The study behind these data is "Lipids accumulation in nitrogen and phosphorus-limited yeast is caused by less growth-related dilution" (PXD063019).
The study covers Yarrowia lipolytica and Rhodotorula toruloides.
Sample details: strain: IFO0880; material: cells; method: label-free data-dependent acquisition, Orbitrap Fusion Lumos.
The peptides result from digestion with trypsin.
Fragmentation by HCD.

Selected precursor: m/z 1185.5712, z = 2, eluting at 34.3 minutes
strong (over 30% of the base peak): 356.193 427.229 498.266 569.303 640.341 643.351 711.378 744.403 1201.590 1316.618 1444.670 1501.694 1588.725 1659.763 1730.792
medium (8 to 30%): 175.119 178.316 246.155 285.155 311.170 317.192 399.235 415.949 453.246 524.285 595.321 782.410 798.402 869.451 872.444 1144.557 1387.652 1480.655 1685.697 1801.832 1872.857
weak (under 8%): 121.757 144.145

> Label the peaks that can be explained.
175.119 -> y1, 246.155 -> y2, 317.192 -> y3, 643.351 -> y6, 744.403 -> y7, 1144.557 -> y12, 1201.590 -> y13, 1316.618 -> y14, 1387.652 -> y15, 1444.670 -> y16, 1501.694 -> y17, 1588.725 -> y18, 1659.763 -> y19, 1730.792 -> y20, 1801.832 -> y21, 1872.857 -> y22, 285.155 -> b4, 356.193 -> b5, 427.229 -> b6, 498.266 -> b7, 569.303 -> b8, 640.341 -> b9, 711.378 -> b10, 782.410 -> b11, 869.451 -> b12, 399.235 -> a6

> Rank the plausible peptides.
AAAAAAAAAAASGGAN[+0.9840]GGSGAQTPTQAAR (near certain, 99%)